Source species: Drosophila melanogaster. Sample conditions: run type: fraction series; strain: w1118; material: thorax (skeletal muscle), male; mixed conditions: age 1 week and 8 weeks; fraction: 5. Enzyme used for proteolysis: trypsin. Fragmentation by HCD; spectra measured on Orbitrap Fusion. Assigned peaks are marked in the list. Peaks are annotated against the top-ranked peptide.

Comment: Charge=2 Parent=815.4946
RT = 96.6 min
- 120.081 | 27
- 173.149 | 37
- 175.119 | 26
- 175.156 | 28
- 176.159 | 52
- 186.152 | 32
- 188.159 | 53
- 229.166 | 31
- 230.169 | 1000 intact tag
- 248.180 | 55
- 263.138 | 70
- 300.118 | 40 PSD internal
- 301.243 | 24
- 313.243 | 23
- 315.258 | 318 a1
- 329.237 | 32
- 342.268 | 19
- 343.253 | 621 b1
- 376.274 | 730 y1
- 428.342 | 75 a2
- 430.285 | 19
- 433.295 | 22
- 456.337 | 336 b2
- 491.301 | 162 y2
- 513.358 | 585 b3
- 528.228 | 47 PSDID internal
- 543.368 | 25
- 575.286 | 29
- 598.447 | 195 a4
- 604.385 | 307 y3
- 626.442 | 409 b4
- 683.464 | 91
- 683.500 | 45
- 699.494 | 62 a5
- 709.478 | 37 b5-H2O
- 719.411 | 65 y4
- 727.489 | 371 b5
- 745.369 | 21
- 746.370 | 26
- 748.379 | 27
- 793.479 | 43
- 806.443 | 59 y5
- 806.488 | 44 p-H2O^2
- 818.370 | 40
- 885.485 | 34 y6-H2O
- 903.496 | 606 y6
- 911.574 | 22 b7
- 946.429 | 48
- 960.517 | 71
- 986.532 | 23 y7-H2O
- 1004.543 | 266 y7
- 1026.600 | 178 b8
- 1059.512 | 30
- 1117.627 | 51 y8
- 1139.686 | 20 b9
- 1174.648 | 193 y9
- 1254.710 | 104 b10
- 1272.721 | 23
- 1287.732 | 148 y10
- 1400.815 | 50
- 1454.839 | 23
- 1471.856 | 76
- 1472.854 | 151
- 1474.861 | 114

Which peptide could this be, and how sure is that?
(+229.16)-LLGITPSDIDK(+229.16)
Confidence: 0.99

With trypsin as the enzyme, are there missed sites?
Zero missed sites.